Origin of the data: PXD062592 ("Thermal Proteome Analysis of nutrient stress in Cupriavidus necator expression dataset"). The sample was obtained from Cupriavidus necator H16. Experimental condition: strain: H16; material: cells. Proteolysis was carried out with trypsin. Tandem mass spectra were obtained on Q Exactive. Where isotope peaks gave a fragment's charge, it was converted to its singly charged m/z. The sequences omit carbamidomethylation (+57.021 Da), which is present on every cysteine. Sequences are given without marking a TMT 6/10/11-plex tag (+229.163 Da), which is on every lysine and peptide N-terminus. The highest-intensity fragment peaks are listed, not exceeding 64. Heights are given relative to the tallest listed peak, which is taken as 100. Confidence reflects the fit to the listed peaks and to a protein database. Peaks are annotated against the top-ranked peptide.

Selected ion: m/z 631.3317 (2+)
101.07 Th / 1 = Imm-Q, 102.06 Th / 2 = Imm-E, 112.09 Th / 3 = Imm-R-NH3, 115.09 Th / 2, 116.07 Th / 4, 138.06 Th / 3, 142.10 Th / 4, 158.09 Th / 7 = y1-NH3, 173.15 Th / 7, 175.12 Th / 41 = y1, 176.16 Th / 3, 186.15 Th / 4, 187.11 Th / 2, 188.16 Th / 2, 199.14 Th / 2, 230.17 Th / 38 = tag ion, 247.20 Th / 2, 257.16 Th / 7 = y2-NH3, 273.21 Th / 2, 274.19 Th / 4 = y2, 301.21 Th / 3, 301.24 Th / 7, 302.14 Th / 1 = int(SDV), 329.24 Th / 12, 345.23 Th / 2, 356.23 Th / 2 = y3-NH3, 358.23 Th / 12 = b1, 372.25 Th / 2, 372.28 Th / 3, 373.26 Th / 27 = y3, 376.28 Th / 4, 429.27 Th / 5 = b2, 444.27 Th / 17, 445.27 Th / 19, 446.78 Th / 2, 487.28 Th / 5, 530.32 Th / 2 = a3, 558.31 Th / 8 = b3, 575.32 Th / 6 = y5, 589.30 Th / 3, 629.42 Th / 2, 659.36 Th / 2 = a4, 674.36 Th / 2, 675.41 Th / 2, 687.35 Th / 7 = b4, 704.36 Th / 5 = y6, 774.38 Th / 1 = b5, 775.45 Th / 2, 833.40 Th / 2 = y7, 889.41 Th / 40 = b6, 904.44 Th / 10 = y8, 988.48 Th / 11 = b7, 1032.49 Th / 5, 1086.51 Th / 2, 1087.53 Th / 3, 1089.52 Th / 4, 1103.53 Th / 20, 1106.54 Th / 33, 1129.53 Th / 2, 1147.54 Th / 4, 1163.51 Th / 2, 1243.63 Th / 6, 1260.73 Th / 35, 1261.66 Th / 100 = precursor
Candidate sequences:
  QAEESDVVR (confidence 99%)
Modifications: only the fixed ones
Elemental formula: C49[13C]4H89N14[15N]O20
Mass error: -1.9 ppm
Bonds covered: 8 of 8
Taxon: Cupriavidus necator
Stretches of unproven order: none